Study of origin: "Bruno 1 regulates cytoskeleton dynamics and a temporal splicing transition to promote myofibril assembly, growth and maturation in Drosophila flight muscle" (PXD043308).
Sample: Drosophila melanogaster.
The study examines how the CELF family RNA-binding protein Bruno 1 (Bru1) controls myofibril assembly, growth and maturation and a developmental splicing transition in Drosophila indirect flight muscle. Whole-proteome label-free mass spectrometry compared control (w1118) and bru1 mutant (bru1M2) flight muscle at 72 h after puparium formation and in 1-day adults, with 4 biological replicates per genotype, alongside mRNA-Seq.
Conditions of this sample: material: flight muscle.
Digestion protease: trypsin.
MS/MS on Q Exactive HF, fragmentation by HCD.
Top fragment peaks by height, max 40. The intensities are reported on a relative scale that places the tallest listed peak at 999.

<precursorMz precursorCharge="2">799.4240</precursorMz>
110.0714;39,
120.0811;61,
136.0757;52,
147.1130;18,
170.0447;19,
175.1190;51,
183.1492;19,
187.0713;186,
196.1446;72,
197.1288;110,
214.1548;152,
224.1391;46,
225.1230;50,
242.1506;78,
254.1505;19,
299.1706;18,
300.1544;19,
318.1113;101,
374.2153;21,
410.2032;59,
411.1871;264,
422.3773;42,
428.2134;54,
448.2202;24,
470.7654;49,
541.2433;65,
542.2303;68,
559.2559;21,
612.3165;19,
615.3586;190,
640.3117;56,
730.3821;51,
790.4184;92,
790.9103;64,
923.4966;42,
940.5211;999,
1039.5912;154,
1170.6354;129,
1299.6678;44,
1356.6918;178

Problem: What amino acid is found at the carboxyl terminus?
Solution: R, that is, arginine.

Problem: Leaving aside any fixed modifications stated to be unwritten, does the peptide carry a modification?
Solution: Modifications to report: none.

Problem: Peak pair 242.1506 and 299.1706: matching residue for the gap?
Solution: A gap of 57.0200 fits glycine (G), residue mass 57.0215.

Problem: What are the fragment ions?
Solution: 175.12 -> y_1 +R, 374.22 -> y_3 +AQ, 615.36 -> y_5 +QL, 730.38 -> y_6 +D, 940.52 -> y_8 +PL, 470.77 -> y_8(2+), 1039.59 -> y_9 +V, 1170.64 -> y_10 +M, 1299.67 -> y_11 +E, 1356.69 -> y_12 +G, 242.15 -> b_2 +QL, 299.17 -> b_3 +G, 428.21 -> b_4 +E, 559.26 -> b_5 +M, 923.50 -> y_8-NH3, 224.14 -> b_2-H2O, 225.12 -> b_2-NH3, 410.20 -> b_4-H2O, 411.19 -> b_4-NH3, 541.24 -> b_5-H2O, 542.23 -> b_5-NH3, 640.31 -> b_6-H2O, 214.15 -> a_2, 790.42 -> precursor-H2O(2+), 790.91 -> precursor-NH3(2+), 187.07 -> GE internal, 197.13 -> VP internal, 300.15 -> LGE internal, 318.11 -> GEM internal

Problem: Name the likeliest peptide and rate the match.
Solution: QLGEMVPLDQLAQR
Estimated confidence: 0.99

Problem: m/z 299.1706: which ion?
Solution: It is b_3 at m/z 299.1706: the first 3 residues (QLG), charge 1+.

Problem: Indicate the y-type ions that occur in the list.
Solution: y1, y3, y5, y6, y8, y9, y10, y11 and y12.

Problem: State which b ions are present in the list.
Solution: b2, b3, b4 and b5.

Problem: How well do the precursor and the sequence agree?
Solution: Against the calculated m/z of 799.4220, the error is +2.5 ppm.